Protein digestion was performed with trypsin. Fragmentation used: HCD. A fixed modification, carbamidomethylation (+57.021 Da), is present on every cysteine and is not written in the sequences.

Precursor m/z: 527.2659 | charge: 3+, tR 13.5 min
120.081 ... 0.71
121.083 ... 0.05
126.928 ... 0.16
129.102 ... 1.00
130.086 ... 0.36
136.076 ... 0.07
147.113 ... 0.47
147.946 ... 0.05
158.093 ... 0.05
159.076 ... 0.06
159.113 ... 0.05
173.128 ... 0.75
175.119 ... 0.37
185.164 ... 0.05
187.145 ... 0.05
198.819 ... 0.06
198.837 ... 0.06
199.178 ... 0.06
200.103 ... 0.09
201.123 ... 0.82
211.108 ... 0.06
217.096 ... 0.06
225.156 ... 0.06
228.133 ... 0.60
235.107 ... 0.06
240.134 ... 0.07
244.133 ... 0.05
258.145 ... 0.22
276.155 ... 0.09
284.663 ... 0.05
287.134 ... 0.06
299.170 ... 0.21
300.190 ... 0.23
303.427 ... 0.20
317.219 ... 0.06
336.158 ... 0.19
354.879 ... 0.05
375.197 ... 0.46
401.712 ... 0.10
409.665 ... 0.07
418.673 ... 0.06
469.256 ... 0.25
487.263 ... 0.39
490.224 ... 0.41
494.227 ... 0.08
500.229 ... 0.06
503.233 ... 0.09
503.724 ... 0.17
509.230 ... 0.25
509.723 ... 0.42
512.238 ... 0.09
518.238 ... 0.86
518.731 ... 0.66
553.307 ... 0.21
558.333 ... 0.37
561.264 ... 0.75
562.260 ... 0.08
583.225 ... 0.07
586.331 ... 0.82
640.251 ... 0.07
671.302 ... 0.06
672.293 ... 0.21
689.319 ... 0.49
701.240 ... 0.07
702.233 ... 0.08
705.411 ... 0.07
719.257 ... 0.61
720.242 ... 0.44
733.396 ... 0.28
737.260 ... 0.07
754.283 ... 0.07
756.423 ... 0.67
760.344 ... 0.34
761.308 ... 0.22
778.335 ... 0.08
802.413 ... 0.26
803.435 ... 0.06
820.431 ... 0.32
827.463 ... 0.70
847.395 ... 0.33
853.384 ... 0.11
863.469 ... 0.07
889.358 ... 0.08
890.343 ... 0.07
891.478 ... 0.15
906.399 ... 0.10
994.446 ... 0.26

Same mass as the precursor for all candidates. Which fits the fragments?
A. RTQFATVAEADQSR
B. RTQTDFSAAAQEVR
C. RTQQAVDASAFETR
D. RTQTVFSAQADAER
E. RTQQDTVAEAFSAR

Answer: D
Match counts for b and y ions: 1 for A, 3 for B, 1 for C, 14 for D and 2 for E.

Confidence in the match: 0.99
Annotated peaks:
  586.331 b5
  561.264 y5
  120.081 immonium F
  689.319 y6
  375.197 y3
  490.224 y4
  487.263 b4
  175.119 y1
  558.333 a5
  760.344 y7
  847.395 y8
  820.431 b7
  733.396 b6
  994.446 y9
  802.413 b7-H2O
  469.256 b4-H2O
  672.293 y6-NH3
  336.158 y6-H2O++
  891.478 b8
  401.712 b7-H2O++
  863.469 a8
  671.302 y6-H2O
  287.134 y2-NH3
  284.663 b5-H2O++
  244.133 b4++
  158.093 y1-NH3
  121.083 immonium F 13C